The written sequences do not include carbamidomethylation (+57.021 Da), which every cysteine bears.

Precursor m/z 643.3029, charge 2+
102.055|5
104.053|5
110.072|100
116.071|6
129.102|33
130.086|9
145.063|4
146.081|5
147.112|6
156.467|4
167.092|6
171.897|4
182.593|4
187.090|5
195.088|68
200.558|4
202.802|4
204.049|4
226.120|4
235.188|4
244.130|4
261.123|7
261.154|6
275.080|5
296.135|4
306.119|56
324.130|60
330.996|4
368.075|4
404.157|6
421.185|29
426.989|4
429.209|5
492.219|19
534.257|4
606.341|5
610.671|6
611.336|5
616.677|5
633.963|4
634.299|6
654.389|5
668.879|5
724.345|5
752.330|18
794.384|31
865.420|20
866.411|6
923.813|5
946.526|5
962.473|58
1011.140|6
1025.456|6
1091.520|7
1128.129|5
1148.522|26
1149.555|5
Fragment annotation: {"102.055": "imm E", "110.072": "imm H", "129.102": "y1-H2O+", "130.086": "y1-NH3+", "147.112": "y1+", "167.092": "a2+", "195.088": "b2+", "244.130": "y2-NH3+", "261.123": "int PY", "261.154": "y2+", "275.080": "int CN", "296.135": "a3+", "306.119": "b3-H2O+", "324.130": "b3+", "404.157": "y3-NH3+", "421.185": "b4+", "429.209": "int PAPY", "492.219": "b5+", "634.299": "p-H2O++", "752.330": "b7+", "794.384": "y6+", "865.420": "b8+", "962.473": "y8+", "1025.456": "b9+", "1091.520": "y9+"}
Proposed peptide: HGEPAPYLCNK (confidence 99%)
PTMs: only the fixed ones | Chemical formula: C56H84N16O17S | Calculated monoisotopic mass: 1284.5921 Da | Cleavages seen: 8 of 10 | Source protein: Protein-tyrosine sulfotransferase 1 (TPST1, O60507) | Species: Homo sapiens | Neutral mass: 1284.591 Da

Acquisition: The sample analysed here came from Homo sapiens. Sample conditions: material: cultured cells; method: SILAC triplex (light, medium, heavy), Q Exactive HCD DDA; mixed cell types: embryonic stem cells, embryonic stem cell-derived MSC, bone marrow-derived MSC; extract: cytosolic protein fraction; fraction: 7. The sample was digested using trypsin. Fragmented using HCD.